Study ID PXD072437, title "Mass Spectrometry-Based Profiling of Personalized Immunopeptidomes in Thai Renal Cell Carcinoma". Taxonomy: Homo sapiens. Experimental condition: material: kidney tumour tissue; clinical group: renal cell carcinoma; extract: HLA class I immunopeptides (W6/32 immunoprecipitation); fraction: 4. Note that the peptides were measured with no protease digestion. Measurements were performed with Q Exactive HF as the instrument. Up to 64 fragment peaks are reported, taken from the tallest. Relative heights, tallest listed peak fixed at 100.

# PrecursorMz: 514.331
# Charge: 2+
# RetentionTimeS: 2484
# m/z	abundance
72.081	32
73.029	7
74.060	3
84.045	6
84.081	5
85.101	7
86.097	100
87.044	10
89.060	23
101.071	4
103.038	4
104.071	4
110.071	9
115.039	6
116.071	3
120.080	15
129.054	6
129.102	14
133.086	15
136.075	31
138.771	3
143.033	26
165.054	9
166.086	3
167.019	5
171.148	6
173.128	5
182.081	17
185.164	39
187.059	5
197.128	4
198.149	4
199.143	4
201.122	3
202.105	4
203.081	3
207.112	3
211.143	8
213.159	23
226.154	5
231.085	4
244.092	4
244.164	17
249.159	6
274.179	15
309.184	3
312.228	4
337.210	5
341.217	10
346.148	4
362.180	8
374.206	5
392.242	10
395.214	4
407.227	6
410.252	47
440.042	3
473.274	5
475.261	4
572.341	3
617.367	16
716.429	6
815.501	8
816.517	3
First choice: LVVVPLYPK
P(correct): 0.99
Molecular formula: C52H86N10O11
Monoisotopic mass: 1026.6478 Da
Intensity explained: 51%
Bond coverage: 5 of 8
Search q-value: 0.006
Residues whose order the peaks leave open: L1-V2, P5-L6, P8-K9
Matched peaks: {"y2": 244.164, "y3": 407.227, "y5": 617.367, "y5++": 309.184, "y6": 716.429, "y7": 815.501, "b2": 213.159, "b3": 312.228, "y1-H2O": 129.102, "y2-H2O": 226.154, "a2": 185.164, "int. VV-CO": 171.148, "int. VP": 197.128, "int. VV": 199.143, "int. PL": 211.143, "int. PLY": 374.206, "int. VPLY": 473.274, "imm. V": 72.081, "imm. K-NH3": 84.081, "imm. L/I": 86.097, "imm. Y": 136.075, "y7 isotope": 816.517}